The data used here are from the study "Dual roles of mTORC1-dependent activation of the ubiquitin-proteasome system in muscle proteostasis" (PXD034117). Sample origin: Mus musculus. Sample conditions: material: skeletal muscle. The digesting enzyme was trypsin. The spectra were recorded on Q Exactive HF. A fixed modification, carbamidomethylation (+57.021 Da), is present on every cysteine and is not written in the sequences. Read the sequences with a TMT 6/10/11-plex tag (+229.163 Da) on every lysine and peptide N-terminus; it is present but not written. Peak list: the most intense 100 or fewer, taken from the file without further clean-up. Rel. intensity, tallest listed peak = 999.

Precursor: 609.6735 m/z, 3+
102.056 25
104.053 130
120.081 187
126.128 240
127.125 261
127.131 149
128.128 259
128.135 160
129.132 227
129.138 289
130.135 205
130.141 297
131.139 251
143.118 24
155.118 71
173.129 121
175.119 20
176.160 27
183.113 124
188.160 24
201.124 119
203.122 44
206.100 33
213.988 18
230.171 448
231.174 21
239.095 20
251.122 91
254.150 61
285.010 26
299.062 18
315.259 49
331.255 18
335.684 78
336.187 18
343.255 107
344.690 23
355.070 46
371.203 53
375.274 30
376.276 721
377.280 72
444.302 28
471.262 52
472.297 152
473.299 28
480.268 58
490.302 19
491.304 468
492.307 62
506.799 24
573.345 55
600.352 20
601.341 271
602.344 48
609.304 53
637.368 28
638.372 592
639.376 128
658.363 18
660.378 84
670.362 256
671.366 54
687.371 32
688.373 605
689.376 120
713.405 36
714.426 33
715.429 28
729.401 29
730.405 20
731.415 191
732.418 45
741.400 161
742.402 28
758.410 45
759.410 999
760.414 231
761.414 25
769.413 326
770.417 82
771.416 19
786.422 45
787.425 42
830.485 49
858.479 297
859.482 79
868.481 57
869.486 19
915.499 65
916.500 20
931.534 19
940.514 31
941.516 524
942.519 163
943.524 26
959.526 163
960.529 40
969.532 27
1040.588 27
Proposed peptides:
* LEESAVTVMFDK (confidence 99%)
Formula: C76[13C]8H137N15[15N]2O25S
Cleavages seen: 11 of 11
Protein's organism: Mus musculus
Measured neutral mass: 1825.999 Da
Residues whose order the peaks leave open: none
Peak labels: [(759.410, "b5"), (376.276, "y1"), (688.373, "b4"), (638.372, "y3"), (941.516, "b7-H2O"), (491.304, "y2"), (230.171, "intact tag"), (769.413, "y4"), (130.141, "tag reporter"), (858.479, "b6"), (129.138, "tag reporter"), (601.341, "b3"), (127.125, "tag reporter"), (128.128, "tag reporter"), (670.362, "b4-H2O"), (131.139, "tag reporter"), (126.128, "tag reporter"), (760.414, "b5 isotope"), (129.132, "tag reporter"), (130.135, "tag reporter"), (731.415, "a5"), (120.081, "imm. F"), (959.526, "b7"), (942.519, "b7-H2O isotope"), (741.400, "b5-H2O"), (128.135, "tag reporter"), (472.297, "b2"), (127.131, "tag reporter"), (104.053, "imm. M"), (639.376, "y3 isotope"), (183.113, "internal-VT-H2O"), (173.129, "internal-VT-CO"), (689.376, "b4 isotope"), (201.124, "internal-VT"), (343.255, "b1"), (660.378, "a4"), (770.417, "y4 isotope"), (859.482, "b6 isotope"), (377.280, "y1 isotope"), (492.307, "y2 isotope"), (868.481, "y5"), (573.345, "a3"), (671.366, "b4-H2O isotope"), (315.259, "a1"), (830.485, "a6"), (602.344, "b3 isotope"), (732.418, "a5 isotope"), (960.529, "b7 isotope"), (444.302, "a2"), (742.402, "b5-H2O isotope"), (473.299, "b2 isotope"), (1040.588, "b8-H2O"), (969.532, "y6"), (943.524, "b7-H2O 2nd isotope"), (102.056, "imm. E"), (761.414, "b5 2nd isotope"), (231.174, "intact tag isotope"), (931.534, "a7"), (869.486, "y5 isotope"), (771.416, "y4 2nd isotope")]